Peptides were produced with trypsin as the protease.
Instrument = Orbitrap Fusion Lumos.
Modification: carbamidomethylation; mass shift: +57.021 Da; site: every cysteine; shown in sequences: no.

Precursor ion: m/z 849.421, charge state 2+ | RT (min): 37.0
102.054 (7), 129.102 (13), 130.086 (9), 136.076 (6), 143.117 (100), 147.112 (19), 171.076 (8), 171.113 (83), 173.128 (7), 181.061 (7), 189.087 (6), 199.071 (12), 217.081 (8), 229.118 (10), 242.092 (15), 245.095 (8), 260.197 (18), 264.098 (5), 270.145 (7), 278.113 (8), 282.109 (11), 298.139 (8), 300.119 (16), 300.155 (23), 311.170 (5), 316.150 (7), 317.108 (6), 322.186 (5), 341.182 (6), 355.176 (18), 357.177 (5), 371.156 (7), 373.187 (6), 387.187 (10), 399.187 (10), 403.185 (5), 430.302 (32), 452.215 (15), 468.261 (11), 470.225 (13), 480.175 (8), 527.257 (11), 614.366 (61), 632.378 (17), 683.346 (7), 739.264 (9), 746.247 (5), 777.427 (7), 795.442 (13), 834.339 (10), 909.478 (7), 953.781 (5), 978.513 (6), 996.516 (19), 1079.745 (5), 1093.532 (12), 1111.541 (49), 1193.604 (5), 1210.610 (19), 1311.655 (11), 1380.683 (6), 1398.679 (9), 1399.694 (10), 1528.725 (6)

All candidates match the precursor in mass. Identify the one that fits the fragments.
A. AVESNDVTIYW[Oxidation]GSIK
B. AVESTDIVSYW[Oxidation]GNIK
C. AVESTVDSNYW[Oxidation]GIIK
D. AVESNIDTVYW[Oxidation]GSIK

Answer: C
b and y ions matched in the spectrum: 7 for A, 8 for B, 14 for C and 7 for D.

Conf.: high, 90%
Interpreted peaks: 147.112 is y1, 260.197 is y2, 430.302 is y4, 632.378 is y5, 795.442 is y6, 909.478 is y7, 996.516 is y8, 1111.541 is y9, 1210.610 is y10, 1311.655 is y11, 1398.679 is y12, 171.113 is b2, 300.155 is b3, 387.187 is b4, 129.102 is y1-H2O, 130.086 is y1-NH3, 1093.532 is y9-H2O, 1380.683 is y12-H2O, 470.225 is b5-H2O, 143.117 is a2, 171.076 is ST-H2O internal, 189.087 is ST internal, 199.071 is ES-H2O internal, 217.081 is ES internal, 229.118 is VE internal, 278.113 is NY internal, 298.139 is VES-H2O internal, 316.150 is VES internal, 317.108 is DSN internal, 373.187 is W[Oxidation]GI internal, 403.185 is STVD internal, 480.175 is DSNY internal, 102.054 is E immonium, 136.076 is Y immonium, 1399.694 is y12 13C